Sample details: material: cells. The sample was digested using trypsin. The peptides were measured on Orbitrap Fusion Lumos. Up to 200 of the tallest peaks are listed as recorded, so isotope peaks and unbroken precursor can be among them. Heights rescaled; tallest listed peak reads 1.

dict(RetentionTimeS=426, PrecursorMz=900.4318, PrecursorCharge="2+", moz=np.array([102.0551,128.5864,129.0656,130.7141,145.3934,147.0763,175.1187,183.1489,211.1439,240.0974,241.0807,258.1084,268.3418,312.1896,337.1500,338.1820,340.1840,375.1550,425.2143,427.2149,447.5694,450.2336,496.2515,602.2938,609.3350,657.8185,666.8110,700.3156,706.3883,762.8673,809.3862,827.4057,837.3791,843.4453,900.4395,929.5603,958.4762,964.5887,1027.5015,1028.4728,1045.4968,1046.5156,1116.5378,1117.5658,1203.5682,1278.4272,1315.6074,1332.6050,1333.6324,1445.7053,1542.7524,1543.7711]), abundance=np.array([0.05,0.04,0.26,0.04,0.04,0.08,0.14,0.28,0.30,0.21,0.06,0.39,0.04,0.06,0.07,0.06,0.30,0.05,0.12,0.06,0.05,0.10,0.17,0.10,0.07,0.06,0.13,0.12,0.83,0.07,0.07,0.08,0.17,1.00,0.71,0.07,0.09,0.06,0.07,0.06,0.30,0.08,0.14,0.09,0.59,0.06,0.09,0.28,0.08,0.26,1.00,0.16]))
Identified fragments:
y1 175.1187
y2 338.1820
y3 425.2143
y4 496.2515
y5 609.3350
y6 706.3883
y7 843.4453
y8 958.4762
y9 1045.4968
y10 1116.5378
y11 1203.5682
y11^2 602.2938
y12 1332.6050
y12^2 666.8110
y13 1445.7053
y14 1542.7524
b2 258.1084
y9-H2O 1027.5015
y9-NH3 1028.4728
y14-H2O^2 762.8673
b2-H2O 240.0974
b2-NH3 241.0807
b3-H2O 337.1500
b4-H2O 450.2336
a1 102.0551
internal-PL-CO 183.1489
internal-PL 211.1439
internal-PLE 340.1840
internal-PLES 427.2149
Best match: EQPLESASDHPIASYR [very high]
Precursor error: +0.3 ppm | Share of listed intensity explained: 74% | Bond coverage: 14 of 15 | Stretches of unproven order: E1-Q2